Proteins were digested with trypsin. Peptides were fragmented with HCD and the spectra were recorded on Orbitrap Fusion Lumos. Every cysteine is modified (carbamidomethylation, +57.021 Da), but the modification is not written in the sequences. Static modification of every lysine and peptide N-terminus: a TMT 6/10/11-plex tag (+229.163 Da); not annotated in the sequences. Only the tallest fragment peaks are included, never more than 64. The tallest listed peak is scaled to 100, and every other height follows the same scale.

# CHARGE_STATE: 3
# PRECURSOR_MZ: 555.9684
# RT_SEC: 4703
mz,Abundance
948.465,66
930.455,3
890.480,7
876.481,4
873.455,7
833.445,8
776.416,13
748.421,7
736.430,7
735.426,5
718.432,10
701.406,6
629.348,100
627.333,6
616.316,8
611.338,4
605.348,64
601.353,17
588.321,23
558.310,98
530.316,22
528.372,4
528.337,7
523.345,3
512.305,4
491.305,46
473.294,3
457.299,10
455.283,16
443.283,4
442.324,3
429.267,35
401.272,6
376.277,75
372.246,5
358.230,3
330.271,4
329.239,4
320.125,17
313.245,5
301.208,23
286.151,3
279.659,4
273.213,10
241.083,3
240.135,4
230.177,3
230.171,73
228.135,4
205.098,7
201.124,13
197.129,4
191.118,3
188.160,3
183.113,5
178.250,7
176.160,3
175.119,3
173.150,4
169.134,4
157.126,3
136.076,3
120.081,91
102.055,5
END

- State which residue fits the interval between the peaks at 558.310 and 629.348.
  The observed gap, 71.038, agrees with the residue mass of alanine (A), 71.037.

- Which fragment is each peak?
  102.06 [Imm-E], 120.08 [Imm-F], 205.10 [internal FG], 228.14 [internal LN], 230.17 [cleaved tag], 273.21 [a1], 301.21 [b1], 320.13 [internal FGD], 376.28 [y1], 401.27 [a2], 429.27 [b2], 473.29 [y2-H2O], 491.31 [y2], 530.32 [a3], 558.31 [b3], 588.32 [y3-NH3], 601.35 [a4], 605.35 [y3], 611.34 [b4-H2O], 629.35 [b4], 701.41 [y4-NH3], 718.43 [y4], 748.42 [a5], 776.42 [b5], 833.45 [b6], 873.46 [y6-NH3], 890.48 [y6], 930.46 [b7-H2O], 948.47 [b7]

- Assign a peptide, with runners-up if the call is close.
  - AQEAFGDLNDK, probability 99%

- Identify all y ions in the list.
  y1, y2, y3, y4 and y6.

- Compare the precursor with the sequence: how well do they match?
  With a calculated m/z of 555.9665, the error comes to +3.5 ppm.